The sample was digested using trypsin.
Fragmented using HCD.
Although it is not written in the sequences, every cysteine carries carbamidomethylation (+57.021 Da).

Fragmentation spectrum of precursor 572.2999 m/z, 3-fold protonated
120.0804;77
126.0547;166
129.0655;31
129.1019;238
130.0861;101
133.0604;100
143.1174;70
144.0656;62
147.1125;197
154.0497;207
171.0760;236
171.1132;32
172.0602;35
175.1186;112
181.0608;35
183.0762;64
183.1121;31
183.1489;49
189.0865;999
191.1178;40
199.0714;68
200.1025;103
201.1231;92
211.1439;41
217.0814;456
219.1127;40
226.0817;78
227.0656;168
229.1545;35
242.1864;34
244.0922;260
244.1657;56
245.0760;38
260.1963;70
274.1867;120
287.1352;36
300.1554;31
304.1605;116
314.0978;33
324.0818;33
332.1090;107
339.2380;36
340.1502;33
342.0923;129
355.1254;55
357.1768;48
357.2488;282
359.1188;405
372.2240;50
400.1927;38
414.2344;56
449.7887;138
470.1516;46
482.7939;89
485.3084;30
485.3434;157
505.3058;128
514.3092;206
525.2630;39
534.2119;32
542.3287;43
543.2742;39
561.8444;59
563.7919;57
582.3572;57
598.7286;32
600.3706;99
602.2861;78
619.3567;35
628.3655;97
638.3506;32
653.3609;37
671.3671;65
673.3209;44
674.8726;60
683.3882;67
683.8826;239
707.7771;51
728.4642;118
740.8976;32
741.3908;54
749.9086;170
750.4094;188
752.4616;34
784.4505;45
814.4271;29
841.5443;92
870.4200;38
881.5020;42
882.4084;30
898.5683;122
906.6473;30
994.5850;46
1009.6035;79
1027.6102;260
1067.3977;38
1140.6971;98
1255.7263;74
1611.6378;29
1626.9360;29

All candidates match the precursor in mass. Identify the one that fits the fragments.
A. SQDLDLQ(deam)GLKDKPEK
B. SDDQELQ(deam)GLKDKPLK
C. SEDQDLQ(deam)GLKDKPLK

C
Matched b and y ions stand at 3 for A, 13 for B and 18 for C.

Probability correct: 0.99
Explained peaks: y1 (147.11); y2 (260.20); y3 (357.25); y4 (485.34); y5 (600.37); y6 (728.46); y7 (841.54); y8 (898.57); y8++ (449.79); y9 (1027.61); y9++ (514.31); y10 (1140.70); y11 (1255.73); y11++ (628.37); y13++ (749.91); y14++ (814.43); b2 (217.08); b3 (332.11); y1-H2O (129.10); y1-NH3 (130.09); y2-H2O (242.19); y3-H2O (339.24); y5-H2O (582.36); y9-H2O (1009.60); y9-H2O++ (505.31); y10-H2O++ (561.84); y11-H2O++ (619.36); y12-H2O++ (683.39); y12-NH3++ (683.88); y13-H2O++ (740.90); y13-NH3++ (741.39); b2-H2O (199.07); b3-H2O (314.10); a2 (189.09); internal-GL-CO (143.12); internal-GL (171.11); internal-PL-CO (183.15); internal-PL (211.14); internal-ED-H2O (227.07); internal-DQ (244.09); internal-ED (245.08); internal-LQ(deam)G (300.16); internal-QDL (357.18); internal-DQD (359.12); internal-KDK (372.22); internal-GLKD (414.23); internal-LKDK (485.31); y13++ iso1 (750.41)